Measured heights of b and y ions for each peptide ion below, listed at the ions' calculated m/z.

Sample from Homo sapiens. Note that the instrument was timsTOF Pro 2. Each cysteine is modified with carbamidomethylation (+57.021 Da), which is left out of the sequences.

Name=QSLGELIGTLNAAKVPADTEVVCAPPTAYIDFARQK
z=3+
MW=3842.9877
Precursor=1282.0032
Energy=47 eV
          MZ    abundance   Annotation
--------------------------------------
      216.10           73           b2
      431.27           39           y3
      502.31           43           y4
      628.33           85           b6
      649.38           55           y5
      703.88           85        y12++
      739.39           56        y13++
      741.41           39           b7
      764.40           62           y6
     1012.57           17          b10
     1033.52           75        y18++
     1040.55           67           y8
     1054.57           64        b21++
     1126.61           37          b11
     1175.08           67        y21++
     1184.11           57        b23++
     1288.66           31        y23++
     1309.69           38          y11
     1316.69           65        b26++
     1406.74           93          y12
     1523.79          100        y28++
     1608.84           69        y30++
     1637.81           44          y14
END

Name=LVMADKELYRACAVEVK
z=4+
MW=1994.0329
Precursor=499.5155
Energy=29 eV
          MZ    abundance   Annotation
--------------------------------------
      246.18           37           y2
      375.22           39           y3
      545.33            4           y5
      548.28          100         y9++
      604.83           85        y10++
      669.35           52        y11++
      733.40           58        y12++
      790.91           43        y13++
      826.43           89        y14++
      900.49            4           b8
     1337.69           22          y11
END

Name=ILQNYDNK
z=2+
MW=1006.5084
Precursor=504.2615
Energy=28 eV
          MZ    abundance   Annotation
--------------------------------------
      376.18           86           y3
      469.28           53           b4
      653.29           71           y5
      781.35          100           y6
      861.41           56           b7
      894.43           48           y7
END

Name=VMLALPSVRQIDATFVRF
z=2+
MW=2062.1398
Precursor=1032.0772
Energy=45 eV
          MZ    abundance   Annotation
--------------------------------------
      231.12          100           b2
      740.41           46           y6
     1096.58           94           y9
     1323.75           50          b12
     1394.78           50          b13
END

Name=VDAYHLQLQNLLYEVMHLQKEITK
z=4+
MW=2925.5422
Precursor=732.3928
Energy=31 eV
          MZ    abundance   Annotation
--------------------------------------
      215.10            9           b2
      286.14           26           b3
      350.18           25         b6++
      361.24           14           y3
      414.21           19         b7++
      470.75           33         b8++
      498.80           39         y8++
      534.78           14         b9++
      564.32           17         y9++
      586.26           12           b5
      591.80           58        b10++
      613.85           17        y10++
      618.38           15           y5
      648.34           67        b11++
      678.37           31        y11++
      699.35           13           b6
      704.88           17        b12++
      746.44            8           y6
      759.90           87        y12++
      786.41           14        b13++
      816.44          100        y13++
      827.40           44           b7
      850.94           11        b14++
      859.52           16           y7
      872.99           20        y14++
      930.01           31        y15++
      940.49           19           b8
      994.04           16        y16++
      996.58            8           y8
     1050.58           21        y17++
     1068.55            9           b9
     1114.61           14        y18++
     1127.62            4           y9
     1182.59            8          b10
     1226.69           13          y10
     1295.67           13          b11
     1355.74            6          y11
     1356.73            8        y22++
     1408.76            7          b12
END